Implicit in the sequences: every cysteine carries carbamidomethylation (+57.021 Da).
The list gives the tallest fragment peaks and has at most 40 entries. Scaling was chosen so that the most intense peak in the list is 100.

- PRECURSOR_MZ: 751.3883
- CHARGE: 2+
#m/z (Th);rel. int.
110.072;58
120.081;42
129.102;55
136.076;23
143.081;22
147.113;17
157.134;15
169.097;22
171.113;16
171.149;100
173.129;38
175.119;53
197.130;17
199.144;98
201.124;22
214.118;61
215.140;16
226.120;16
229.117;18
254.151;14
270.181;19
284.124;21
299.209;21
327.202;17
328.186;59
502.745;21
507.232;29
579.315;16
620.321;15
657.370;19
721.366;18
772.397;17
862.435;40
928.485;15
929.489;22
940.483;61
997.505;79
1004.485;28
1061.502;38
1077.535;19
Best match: VVEIGPADTLGGM[+15.9949]AR - almost certain, 99%
Calculated monoisotopic mass: 1500.7606 Da; Mass error: +0.9 ppm; Intensity explained: 52%; Bond coverage: 8 of 14; From protein: Fatty acid synthase subunit alpha (cel-1, V5IMT9); Organism: Neurospora crassa; Precursor neutral mass: 1500.762 Da; Residues the ladder does not order: P6-D8, G11-A14
Explained peaks: 171.15 a2 | 199.14 b2 | 997.51 y11-CH4SO | 940.48 y10-CH4SO | 328.19 b3 | 175.12 y1 | 1061.50 y11 | 507.23 y5 | 1004.49 y10 | 284.12 PAD internal | 502.75 y10^2 | 657.37 y7-CH4SO | 721.37 y7 | 772.40 y8-CH4SO | 226.12 GPA internal | 620.32 y6

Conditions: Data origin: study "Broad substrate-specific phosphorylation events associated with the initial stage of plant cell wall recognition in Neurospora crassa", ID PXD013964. The sample is from Neurospora crassa. Recorded for this sample: strain: FGSC 2489; genotype: wild type; medium: Vogel's salts, pre-grown on 2% sucrose; treatment: glucomannodextrins; dose: 2 mM; time: 2 minute. Protease: trypsin. Which instrument? Q Exactive.